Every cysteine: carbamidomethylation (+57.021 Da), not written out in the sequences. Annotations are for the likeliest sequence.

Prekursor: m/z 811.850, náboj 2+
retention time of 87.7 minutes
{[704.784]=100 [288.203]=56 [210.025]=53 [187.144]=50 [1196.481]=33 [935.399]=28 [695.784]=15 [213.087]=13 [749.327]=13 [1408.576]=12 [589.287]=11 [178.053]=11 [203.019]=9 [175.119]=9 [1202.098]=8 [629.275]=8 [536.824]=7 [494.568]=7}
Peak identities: 175.12 -> y1, 288.20 -> y2, 589.29 -> y5, 749.33 -> y6, 935.40 -> y7, 1196.48 -> y9, 1408.58 -> y11, 704.78 -> y11++, 695.78 -> y11-H2O++, 187.14 -> a2, 213.09 -> internal PD
Putative peptide: TIPDTCWCGEDIR, very high
Mods: only the fixed ones; Theoretical neutral mass: 1621.6865 Da; Share of listed intensity explained: 77%; Bonds covered: 7 of 12; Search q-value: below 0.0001; From protein: AD domain-containing protein (CELE_M142.5, A0A486WUL5); Residues: 135-147; Taxon: Caenorhabditis elegans; Order taken from the database: T1-I2, P3-D4, T5-C6, G9-D11

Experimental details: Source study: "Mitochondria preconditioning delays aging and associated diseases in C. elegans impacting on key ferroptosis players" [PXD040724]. The sample is from Caenorhabditis elegans. The study asks whether mild iron depletion, through frataxin silencing or the iron chelator bipyridine, protects C. elegans against hypoxia-, age- and proteotoxicity-induced neuromuscular decline, possibly by counteracting ferroptosis. Proteomics of worm lysates was used to examine the mechanism. The proteins had been digested by trypsin. Acquisition was done on Q Exactive.